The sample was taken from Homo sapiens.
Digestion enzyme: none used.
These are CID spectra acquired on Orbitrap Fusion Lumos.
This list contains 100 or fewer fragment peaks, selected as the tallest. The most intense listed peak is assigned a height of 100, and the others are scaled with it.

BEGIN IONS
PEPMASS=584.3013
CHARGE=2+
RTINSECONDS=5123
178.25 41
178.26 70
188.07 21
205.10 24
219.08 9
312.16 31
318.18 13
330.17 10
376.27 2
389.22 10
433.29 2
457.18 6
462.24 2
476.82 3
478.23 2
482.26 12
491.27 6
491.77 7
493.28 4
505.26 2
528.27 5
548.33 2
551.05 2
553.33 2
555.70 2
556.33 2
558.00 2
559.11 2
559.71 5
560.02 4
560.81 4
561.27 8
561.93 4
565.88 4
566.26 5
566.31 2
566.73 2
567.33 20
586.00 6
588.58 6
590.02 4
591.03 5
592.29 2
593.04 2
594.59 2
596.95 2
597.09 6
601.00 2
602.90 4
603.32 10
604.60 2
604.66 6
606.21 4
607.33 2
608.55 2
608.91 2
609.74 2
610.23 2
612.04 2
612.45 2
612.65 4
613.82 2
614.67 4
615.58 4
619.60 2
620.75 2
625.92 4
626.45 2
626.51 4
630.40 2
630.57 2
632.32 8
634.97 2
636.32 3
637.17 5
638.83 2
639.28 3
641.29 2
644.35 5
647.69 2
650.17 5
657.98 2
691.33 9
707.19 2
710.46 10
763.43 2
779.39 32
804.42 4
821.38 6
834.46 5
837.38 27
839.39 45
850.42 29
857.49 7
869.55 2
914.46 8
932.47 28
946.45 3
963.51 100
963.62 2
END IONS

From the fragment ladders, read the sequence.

From precursor m/z 584.3013 and charge 2+, the neutral mass comes to 1166.588 Da.

In the y series, reading runs from the C-terminus and begins at water plus a proton (19.018):
y1 205.10: +186.08 = W
y2 318.18: +113.08 = L/I
y3 389.22: +71.04 = A
y5 607.33: +218.11 = possibly A + F (order not shown)
y6 763.43: +156.10 = R
y7 834.46: +71.03 = A
From the end of the y ladder to the whole peptide (MH+): 333.14 = possibly F + W (order not shown)

b series, read from the N-terminus, beginning at a proton (1.007):
b? 632.32: +631.31 = an unread stretch
b? 779.39: +147.07 = F
b? 850.42: +71.03 = A
b? 963.51: +113.09 = L/I
Last b ion to MH+ minus water: 186.07 = W

The complement of y 607.33 lies 71.05 from b 632.32: A

What the steps support is [333.14]ARAFALW; they leave the rest open. Any L could be I.

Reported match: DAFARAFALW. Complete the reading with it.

333.14: DAF, 333.132 by calculation
Total: 1166.587 Da calculated, 1166.588 Da from the precursor.

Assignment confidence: very strong, 99%
Explained peaks: y1+ at 205.10; y2+ at 318.18; y3+ at 389.22; b9++ at 482.26; y8++ at 491.27; y8++ 13C at 491.77; y5+ at 607.33; b6+ at 632.32; y6+ at 763.43; b7+ at 779.39; y7+ at 834.46; b8+ at 850.42; b9+ at 963.51